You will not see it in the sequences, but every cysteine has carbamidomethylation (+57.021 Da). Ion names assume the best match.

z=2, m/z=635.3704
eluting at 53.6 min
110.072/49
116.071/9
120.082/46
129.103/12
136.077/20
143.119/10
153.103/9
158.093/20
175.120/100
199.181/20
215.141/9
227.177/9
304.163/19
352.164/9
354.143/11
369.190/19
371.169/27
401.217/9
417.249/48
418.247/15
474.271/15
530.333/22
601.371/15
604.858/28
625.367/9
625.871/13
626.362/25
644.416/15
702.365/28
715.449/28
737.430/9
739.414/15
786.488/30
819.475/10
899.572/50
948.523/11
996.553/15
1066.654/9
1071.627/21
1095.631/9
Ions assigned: 175.120 is y1, 899.572 is y9, 786.488 is y8, 715.449 is y7, 371.169 is b3, 626.362 is precursor-H2O^2, 1071.627 is y11, 199.181 is internal-LL-CO, 158.093 is y1-NH3, 418.247 is y4, 739.414 is b7, 996.553 is b10, 644.416 is y6, 354.143 is b3-NH3, 227.177 is internal-LL, 1095.631 is b11, 401.217 is y4-NH3
Sequences that fit:
#1 [+42.0106]-RGDLAALLSGVR - high
Mods: acetylation on the N-terminus
Molecular formula: C54H96N18O17
Calculated monoisotopic mass: 1268.7201 Da
Source protein: Tyrosine 3-monooxygenase (TH, P07101)
Position in protein: 169-180
Species: Homo sapiens
Precursor neutral mass: 1268.726 Da

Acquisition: Sample: Homo sapiens. The peptides come from proteins digested with trypsin. Fragmentation | HCD.